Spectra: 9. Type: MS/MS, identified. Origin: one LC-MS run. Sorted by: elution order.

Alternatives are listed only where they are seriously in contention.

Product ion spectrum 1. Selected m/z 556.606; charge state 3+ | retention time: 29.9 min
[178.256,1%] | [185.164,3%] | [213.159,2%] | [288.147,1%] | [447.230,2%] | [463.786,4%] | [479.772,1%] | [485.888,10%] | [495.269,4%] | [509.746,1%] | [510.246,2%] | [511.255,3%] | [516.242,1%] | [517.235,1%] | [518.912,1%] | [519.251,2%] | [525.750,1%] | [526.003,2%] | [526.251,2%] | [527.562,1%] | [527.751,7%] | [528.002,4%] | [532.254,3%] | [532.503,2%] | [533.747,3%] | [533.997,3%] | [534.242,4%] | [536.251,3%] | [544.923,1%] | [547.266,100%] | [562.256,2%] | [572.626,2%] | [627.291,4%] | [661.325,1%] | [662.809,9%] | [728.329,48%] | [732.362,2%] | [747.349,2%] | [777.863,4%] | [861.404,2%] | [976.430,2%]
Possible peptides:
- LVMAYEEKEERDR [almost certain]
Formula: C70H114N20O25S
Cleavages seen: 6 of 12
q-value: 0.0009
Protein match: Chromobox protein homolog 7 (Cbx7, Q8VDS3)
Annotation: b9^2+ 547.266, y11^2+ 728.329, y11^3+ 485.888, y10^2+ 662.809, y12^2+ 777.863, y9^2+ 627.291, a2 185.164, b2 213.159, b12^2+ 747.349, y4^2+ 288.147, y12^3+ 518.912

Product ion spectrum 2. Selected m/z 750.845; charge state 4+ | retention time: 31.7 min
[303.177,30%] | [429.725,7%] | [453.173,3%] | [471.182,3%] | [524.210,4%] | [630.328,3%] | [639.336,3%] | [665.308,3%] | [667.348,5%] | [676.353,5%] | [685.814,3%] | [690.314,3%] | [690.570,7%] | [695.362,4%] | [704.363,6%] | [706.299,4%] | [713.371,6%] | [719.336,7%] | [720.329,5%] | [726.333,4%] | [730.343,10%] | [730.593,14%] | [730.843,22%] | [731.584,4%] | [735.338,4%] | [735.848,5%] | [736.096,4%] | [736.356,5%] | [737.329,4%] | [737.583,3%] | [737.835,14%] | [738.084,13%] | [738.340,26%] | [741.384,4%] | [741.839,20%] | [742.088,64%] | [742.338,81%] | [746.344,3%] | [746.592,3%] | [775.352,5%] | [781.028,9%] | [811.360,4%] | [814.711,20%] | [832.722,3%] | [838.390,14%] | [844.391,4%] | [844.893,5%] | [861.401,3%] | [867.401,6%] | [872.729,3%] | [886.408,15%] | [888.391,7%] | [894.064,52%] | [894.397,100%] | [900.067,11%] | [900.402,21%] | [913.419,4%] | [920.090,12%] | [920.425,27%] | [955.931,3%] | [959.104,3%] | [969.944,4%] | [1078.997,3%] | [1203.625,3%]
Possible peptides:
- QNTGSATQGPAYHGVNRTDEM[+15.9949]LHTDQR [highly likely]
Formula: C121H190N42O46S
Cleavages seen: 12 of 26
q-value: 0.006
Protein match: AT-rich interactive domain-containing protein 1A (Arid1a, A2BH40)
Annotation: y2 303.177, y25^3+ M+1 920.425, y19^3+ 738.340, b25^3+ M+1 900.402, y21^3+ 814.711, y24^3+ 886.408, y22^3+ 838.390, y25^3+ 920.090, b25^3+ 900.067, y20^3+ 781.028, y18^3+ 719.336, y23^3+ 867.401, y14^2+ M+1 844.893, b15-H2O^2+ 726.333, b19-NH3^2+ 969.944, b15^2+ 735.338, y14^2+ 844.391, b5-NH3 471.182, precursor-H2O^4+ 746.344, b14^2+ 685.814, b17-H2O^2+ 861.401, precursor-NH3^4+ 746.592

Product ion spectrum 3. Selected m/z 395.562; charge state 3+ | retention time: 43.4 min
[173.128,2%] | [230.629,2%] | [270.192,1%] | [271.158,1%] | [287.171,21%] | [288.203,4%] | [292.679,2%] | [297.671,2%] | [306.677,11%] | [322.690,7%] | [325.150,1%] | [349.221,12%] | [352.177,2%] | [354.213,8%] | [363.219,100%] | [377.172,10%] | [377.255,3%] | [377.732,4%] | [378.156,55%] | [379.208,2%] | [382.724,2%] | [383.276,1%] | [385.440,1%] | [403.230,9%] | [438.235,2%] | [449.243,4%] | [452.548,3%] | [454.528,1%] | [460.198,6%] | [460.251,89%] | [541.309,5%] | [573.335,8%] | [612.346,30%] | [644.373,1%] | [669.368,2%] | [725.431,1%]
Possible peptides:
- LREAAALGDIR [almost certain]
Formula: C50H89N17O16
Cleavages seen: 6 of 10
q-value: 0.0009
Protein match: Ankyrin repeat domain-containing protein 40 (Ankrd40, Q5SUE8)
Annotation: b7^2+ 363.219, y4 460.251, b6 612.346, y5^2+ 287.171, b6^2+ 306.677, y3 403.230, y5 573.335, b7-H2O^2+ 354.213, y6^2+ 322.690, b5 541.309, y2 288.203, b9^2+ 449.243, b8-H2O^2+ 382.724, b6-H2O^2+ 297.671, y4^2+ 230.629, b7 725.431, b5^2+ 271.158, y6 644.373, b2 270.192

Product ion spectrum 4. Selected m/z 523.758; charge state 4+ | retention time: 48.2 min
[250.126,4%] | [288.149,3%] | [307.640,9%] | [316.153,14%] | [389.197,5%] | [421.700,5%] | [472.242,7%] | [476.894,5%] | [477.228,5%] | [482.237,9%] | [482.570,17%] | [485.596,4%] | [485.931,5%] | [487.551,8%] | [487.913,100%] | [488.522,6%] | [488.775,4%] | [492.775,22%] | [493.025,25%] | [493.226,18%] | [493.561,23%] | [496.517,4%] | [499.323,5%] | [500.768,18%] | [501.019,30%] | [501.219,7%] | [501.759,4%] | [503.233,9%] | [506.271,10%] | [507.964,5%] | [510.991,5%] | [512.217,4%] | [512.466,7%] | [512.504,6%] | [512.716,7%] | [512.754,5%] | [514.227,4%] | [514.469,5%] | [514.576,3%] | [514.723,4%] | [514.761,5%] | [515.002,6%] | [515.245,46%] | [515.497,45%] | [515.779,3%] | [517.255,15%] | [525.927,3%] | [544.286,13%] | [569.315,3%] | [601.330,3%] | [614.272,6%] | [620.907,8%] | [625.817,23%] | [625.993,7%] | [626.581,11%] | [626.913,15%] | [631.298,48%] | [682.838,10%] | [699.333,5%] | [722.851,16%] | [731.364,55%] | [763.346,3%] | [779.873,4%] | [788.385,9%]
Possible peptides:
- RMTQNPNYYNLQGISHR [almost certain]
Formula: C89H138N30O27S
Cleavages seen: 8 of 16
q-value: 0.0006
Protein match: U5 small nuclear ribonucleoprotein 200 kDa helicase (Snrnp200, Q6P4T2)
Annotation: y12^3+ 487.913, y12^2+ 731.364, b5 631.298, y10^2+ 625.817, y12-NH3^2+ 722.851, b4 517.255, b5^2+ 316.153, y9^2+ 544.286, y11^2+ 682.838, b8^2+ 503.233, y13^2+ 788.385, b5-NH3^2+ 307.640, b5-NH3 614.272, b7^2+ 421.700, b3 389.197, y13-NH3^2+ 779.873, b4-H2O^2+ 250.126, y13^3+ 525.927, y5 569.315, b2 288.149

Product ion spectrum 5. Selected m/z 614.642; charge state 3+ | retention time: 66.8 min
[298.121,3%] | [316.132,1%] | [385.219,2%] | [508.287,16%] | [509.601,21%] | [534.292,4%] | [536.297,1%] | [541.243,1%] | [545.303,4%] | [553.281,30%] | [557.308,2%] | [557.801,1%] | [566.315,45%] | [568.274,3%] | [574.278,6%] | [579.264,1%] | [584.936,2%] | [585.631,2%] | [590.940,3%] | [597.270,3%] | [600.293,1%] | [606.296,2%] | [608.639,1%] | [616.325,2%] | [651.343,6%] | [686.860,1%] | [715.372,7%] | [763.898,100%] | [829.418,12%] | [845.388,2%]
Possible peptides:
- SPMPGAAYPRPGMLPGSR [highly likely]
Formula: C80H128N24O22S2
Cleavages seen: 7 of 17
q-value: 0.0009
Protein match: SWI/SNF-related matrix-associated actin-dependent regulator of chromatin subfamily D member 1 (Smarcd1, Q61466)
Annotation: y15^2+ 763.898, y16^3+ 553.281, y15^3+ 509.601, y16^2+ 829.418, y14^2+ 715.372, y12^2+ 651.343, y10^2+ 534.292, b3-H2O 298.121, y17^3+ 585.631, y13^2+ 686.860, b3 316.132, precursor-H2O^3+ 608.639, b6 541.243

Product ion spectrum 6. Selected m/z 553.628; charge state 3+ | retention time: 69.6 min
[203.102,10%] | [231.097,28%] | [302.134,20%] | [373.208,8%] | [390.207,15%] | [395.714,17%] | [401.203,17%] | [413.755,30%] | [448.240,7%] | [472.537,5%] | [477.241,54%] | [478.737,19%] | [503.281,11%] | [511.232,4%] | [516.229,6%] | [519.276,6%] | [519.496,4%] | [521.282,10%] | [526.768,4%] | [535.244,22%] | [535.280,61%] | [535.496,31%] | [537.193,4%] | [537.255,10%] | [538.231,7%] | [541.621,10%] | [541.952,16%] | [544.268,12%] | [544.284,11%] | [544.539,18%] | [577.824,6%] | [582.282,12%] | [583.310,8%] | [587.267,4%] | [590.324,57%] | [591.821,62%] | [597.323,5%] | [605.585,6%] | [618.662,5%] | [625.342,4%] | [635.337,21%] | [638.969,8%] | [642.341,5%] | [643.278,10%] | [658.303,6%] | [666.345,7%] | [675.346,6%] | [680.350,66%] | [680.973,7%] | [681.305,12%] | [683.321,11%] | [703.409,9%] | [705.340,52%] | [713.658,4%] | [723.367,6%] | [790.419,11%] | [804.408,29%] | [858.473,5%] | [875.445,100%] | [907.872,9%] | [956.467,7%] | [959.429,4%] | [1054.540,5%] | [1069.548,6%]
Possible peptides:
- KEVEDLNQLLSSQR [highly likely]
Formula: C69H119N21O26
Cleavages seen: 4 of 13
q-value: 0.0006
Protein match: Centrosomal protein of 55 kDa (Cep55, Q8BT07)
Annotation: b10^2+ 591.821, b9^2+ 535.280, y5 590.324, y4 477.241, b11^2+ 635.337, b8^2+ 478.737, y3 390.207, y9-NH3^2+ 521.282, y6 703.409, b10-NH3^2+ 583.310, b8 956.467, b9 1069.548, b9-NH3^2+ 526.768

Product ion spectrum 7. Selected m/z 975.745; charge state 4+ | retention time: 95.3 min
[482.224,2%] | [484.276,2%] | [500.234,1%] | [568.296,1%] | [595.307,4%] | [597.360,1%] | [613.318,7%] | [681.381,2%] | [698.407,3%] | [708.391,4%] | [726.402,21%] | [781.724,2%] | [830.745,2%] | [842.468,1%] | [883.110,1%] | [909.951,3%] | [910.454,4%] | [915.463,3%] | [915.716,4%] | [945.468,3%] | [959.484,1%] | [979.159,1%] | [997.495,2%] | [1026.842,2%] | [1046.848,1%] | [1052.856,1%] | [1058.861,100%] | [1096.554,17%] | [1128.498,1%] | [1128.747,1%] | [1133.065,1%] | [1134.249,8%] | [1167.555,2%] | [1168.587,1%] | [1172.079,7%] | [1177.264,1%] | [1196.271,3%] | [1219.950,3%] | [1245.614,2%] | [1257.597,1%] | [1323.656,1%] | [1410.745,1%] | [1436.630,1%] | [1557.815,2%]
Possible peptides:
- LEAGELLPSGVTSGVFPAEQVPHGPHHQADTEAPVVAR [highly likely]
Formula: C172H267N49O55
Cleavages seen: 15 of 37
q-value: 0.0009
Protein match: Little elongation complex subunit 1 (Ice1, E9Q286)
Annotation: y31^3+ 1058.861, b7 726.402, y32^3+ 1096.554, y33^3+ 1134.249, b6 613.318, y22^2+ 1172.079, b7-H2O 708.391, y17^2+ M+1 910.454, b6-H2O 595.307, y17^2+ 909.951, y36^3+ 1219.950, b27^3+ 915.463, y35^3+ 1196.271, a7 698.407, y27^3+ 945.468, y22^3+ 781.724, y23^3+ 830.745, y23^2+ 1245.614, b5-H2O 482.224, y29^3+ 997.495, b16 1557.815, y34^3+ 1177.264, b5 500.234, y25^2+ 1323.656, y8 842.468, b15 1410.745, y18^2+ 959.484

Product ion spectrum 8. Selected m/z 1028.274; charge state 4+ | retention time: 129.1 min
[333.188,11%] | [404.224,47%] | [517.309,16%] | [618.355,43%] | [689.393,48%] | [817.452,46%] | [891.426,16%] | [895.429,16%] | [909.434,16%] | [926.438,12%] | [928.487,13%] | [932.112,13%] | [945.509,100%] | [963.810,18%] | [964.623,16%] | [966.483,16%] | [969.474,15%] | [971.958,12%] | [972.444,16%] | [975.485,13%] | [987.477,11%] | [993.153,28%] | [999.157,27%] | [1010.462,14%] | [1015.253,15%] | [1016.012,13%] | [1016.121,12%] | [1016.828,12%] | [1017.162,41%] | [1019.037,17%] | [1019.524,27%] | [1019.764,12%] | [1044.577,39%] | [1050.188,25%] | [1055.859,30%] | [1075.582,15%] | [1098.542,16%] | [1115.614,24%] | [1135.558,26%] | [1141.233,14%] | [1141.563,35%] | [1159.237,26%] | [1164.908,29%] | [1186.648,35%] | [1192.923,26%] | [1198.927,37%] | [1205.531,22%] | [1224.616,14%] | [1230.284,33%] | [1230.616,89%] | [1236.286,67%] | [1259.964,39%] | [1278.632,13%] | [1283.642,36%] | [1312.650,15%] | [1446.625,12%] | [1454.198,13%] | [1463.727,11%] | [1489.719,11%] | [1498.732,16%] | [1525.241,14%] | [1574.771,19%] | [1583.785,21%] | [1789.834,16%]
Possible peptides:
- QPNAAQYFHQFMLQQQLSNAQLHSLAAVQQATIAASR [highly likely]
Formula: C180H281N55O54S
Cleavages seen: 14 of 36
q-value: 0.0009
Protein match: Polyhomeotic-like protein 1 (Phc1, Q64028)
Annotation: y9 945.509, b33^3+ 1236.286, y7 689.393, y4 404.224, y8 817.452, y6 618.355, y10 1044.577, b34^3+ 1259.964, b35^3+ 1283.642, y12 1186.648, b30^3+ M+1 1141.563, b28^3+ 1055.859, b31^3+ 1164.908, b26^3+ 999.157, y11 1115.614, b28-NH3^2+ 1574.771, y20^2+ 1019.037, b29^3+ 1098.542, b16-NH3^2+ 972.444, y5 517.309, b36^3+ 1312.650, y21^2+ 1075.582, b30^3+ 1141.233, b27-NH3^2+ 1525.241, b25-NH3^2+ 1454.198, y9-NH3 928.487, b25^3+ 975.485, b12-NH3 1446.625, b16-H2O^2+ 971.958, b26-NH3^2+ 1489.719, y3 333.188

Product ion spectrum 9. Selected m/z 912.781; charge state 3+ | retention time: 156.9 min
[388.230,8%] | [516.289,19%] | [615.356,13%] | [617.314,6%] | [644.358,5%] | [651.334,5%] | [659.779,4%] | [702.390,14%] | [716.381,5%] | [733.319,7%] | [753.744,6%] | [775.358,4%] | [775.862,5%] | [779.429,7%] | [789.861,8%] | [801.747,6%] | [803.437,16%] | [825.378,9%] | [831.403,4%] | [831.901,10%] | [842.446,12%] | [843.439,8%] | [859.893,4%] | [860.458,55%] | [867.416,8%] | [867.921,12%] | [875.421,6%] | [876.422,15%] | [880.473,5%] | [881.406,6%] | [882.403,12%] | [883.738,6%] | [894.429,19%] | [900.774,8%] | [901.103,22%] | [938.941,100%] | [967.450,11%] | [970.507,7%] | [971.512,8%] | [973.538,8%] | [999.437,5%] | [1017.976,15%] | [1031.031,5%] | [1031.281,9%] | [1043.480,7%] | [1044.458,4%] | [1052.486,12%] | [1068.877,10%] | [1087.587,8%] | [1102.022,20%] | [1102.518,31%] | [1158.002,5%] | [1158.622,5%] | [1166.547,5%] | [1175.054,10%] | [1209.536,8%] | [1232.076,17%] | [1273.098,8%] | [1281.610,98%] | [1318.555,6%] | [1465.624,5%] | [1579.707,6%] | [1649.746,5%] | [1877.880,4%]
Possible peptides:
- M[+15.9949]GSENLNGQLEEFLANIGTSVQNVR [highly likely]
Formula: C114H186N34O42S
Cleavages seen: 11 of 24
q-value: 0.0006
Protein match: DCC-interacting protein 13-alpha (Appl1, Q8K3H0)
Annotation: y8 860.458, y4 516.289, y7 803.437, y6 702.390, y5 615.356, y8-H2O 842.446, y8-NH3 843.439, y10 1087.587, y3 388.230, y9 973.538, b12 1318.555, b13 1465.624, b15 1649.746, y11 1158.622

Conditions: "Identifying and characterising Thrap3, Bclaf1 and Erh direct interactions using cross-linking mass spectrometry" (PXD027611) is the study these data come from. The sample was obtained from Mus musculus. Sample conditions: strain: mouse embryonic stem cells; material: nuclear extract; treatment: DSSO cross-linking; extract: anti-ARID1A immunoprecipitation, high-pH reversed-phase fractionated. Digestion: trypsin. Note that the data were acquired on Orbitrap Fusion Lumos with CID fragmentation.